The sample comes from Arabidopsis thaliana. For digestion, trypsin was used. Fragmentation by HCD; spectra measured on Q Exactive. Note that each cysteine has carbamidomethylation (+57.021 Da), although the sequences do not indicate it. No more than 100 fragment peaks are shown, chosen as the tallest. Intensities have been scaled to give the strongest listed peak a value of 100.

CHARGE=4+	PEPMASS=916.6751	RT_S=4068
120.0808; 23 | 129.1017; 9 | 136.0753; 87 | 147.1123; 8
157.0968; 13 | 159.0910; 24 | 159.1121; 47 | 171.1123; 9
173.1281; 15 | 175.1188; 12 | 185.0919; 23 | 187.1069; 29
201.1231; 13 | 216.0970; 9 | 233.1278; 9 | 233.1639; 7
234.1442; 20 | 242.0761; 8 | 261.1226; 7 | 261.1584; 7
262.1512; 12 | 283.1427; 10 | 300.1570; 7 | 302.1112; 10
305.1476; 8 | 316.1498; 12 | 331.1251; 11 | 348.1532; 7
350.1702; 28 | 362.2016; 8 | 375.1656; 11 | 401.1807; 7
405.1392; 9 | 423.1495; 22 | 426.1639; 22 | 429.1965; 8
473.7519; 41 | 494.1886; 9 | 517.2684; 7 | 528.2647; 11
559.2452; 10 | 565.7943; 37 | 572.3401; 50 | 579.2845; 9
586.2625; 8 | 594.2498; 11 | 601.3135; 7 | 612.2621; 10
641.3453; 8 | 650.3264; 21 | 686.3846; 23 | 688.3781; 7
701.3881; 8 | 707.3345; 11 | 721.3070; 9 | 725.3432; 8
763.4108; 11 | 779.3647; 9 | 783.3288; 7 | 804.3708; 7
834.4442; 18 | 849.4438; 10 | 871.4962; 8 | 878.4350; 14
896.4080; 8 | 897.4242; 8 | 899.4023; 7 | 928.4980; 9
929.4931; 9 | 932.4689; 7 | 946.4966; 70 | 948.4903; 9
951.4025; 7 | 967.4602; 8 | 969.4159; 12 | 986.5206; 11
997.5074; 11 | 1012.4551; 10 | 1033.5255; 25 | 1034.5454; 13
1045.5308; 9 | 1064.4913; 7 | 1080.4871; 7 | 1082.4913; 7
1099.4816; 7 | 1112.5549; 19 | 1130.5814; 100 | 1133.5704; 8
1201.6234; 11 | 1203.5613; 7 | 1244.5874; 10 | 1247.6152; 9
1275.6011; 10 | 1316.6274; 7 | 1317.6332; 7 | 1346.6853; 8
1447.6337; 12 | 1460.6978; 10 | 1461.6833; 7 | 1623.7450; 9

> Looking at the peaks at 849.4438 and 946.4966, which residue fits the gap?
That is a gap of 97.0528, so it matches proline (P) (residue mass 97.0528).

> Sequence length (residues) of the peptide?
33 residues.

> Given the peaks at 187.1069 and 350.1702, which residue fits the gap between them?
They sit 163.0633 apart, and that matches tyrosine (Y) (residue mass 163.0633).

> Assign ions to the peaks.
120.0808 imm F, 129.1017 y1-18, 136.0753 imm Y, 147.1123 y1, 157.0968 int(PS-28), 159.0910 imm W, 159.1121 a2, 171.1123 int(LG), 185.0919 int(PS), 187.1069 b2, 216.0970 int(NT), 233.1278 int(PY-28), 234.1442 y2, 261.1226 int(PY), 302.1112 int(WD), 331.1251 int(GSDA), 348.1532 int(SPY), 350.1702 b3, 362.2016 y3, 375.1656 int(PYN), 401.1807 int(WDV), 423.1495 int(YGSD), 426.1639 int(YFD), 473.7519 y8^2, 517.2684 y9^2, 559.2452 int(PSPYN), 565.7943 y10^2, 572.3401 y5, 594.2498 b5-18, 601.3135 y11^2, 612.2621 b5, 686.3846 y6, 707.3345 b6-18, 725.3432 b6, 849.4438 y7, 946.4966 y8, 951.4025 b8-18, 969.4159 b8, 1033.5255 y9, 1064.4913 b9-18, 1082.4913 b9, 1130.5814 y10, 1201.6234 y11, 1460.6978 y14, 1623.7450 y15

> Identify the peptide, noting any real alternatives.
SVYFDLEDLGNTTGQWDVYGSDAPSPYNPLQSK (confidence 0.99)

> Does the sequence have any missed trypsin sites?
No missed sites.